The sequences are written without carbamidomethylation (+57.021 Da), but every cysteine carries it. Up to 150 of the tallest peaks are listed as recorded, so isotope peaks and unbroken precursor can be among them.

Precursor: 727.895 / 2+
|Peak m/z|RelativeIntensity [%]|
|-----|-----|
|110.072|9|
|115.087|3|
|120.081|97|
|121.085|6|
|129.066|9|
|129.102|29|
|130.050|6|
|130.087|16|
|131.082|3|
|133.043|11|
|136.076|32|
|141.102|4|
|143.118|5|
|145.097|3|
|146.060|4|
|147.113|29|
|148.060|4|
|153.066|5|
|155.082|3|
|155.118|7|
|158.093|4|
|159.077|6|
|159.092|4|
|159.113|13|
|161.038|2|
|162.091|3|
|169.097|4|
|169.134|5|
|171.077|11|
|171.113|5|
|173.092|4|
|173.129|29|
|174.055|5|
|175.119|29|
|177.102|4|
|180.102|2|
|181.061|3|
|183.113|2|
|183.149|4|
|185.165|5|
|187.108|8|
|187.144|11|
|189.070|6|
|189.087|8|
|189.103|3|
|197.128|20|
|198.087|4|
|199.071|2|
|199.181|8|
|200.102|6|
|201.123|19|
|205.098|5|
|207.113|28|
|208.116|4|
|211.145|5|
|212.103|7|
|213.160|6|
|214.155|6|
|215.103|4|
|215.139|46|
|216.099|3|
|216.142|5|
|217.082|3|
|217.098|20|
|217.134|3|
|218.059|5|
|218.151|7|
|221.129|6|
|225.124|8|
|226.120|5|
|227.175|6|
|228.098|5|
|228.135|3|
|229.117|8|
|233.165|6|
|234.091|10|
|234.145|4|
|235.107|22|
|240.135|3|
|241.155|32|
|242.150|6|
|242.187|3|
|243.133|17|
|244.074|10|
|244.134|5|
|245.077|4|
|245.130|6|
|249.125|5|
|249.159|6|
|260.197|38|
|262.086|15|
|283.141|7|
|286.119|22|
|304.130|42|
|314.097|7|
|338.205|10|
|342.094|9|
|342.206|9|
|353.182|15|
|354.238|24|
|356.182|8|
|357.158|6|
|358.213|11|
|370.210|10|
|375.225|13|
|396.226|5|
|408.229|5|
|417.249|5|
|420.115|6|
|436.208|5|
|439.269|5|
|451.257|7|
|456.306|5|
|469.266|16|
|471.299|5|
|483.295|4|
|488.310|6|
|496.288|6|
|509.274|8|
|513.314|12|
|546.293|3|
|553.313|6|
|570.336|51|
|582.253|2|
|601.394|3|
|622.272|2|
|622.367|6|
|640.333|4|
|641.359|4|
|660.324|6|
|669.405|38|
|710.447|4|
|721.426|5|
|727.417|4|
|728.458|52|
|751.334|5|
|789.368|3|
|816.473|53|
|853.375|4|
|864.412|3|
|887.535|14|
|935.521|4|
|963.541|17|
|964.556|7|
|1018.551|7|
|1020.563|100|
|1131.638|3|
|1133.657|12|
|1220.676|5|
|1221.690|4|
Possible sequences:
* FSSIGFFVGGPALR (almost certain)
Modifications: none | Chemical formula: C70H103N17O17 | Calculated monoisotopic mass: 1453.7718 Da | Explained intensity: 35% | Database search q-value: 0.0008 | Protein: Mitochondrial inner membrane protein Mpv17 (LOC118262927, A0A2H1WP30) | Location: 62-75 | Precursor neutral mass: 1453.775 Da | Order not shown by the fragments: F1-S2, G10-L13
Peak annotations: 120.081 F immonium, 121.085 F immonium+i, 158.093 y1-NH3, 175.119 y1, 207.113 a2, 208.116 a2+i, 212.103 internal GGP, 217.098 b2-H2O, 226.120 internal GPA, 235.107 b2, 283.141 internal GGPA, 304.130 b3-H2O, 439.269 y4-NH3, 496.288 y5-NH3, 513.314 y5, 553.313 y6-NH3, 570.336 y6, 669.405 y7, 816.473 y8, 963.541 y9, 1020.563 y10, 1133.657 y11, 1220.676 y12

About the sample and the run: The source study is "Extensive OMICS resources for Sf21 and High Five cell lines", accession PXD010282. Organisms in this study: Spodoptera frugiperda and Trichoplusia ni. Sample details: strain: Sf21; material: cells; extract: tryptic peptides, high pH reversed-phase prefractionated; method: MaxQuant Andromeda peak list, HCD FTMS. Proteolysis was carried out with trypsin. The peak lists were processed by MaxQuant, which moves fragments of known charge to their 1+ m/z.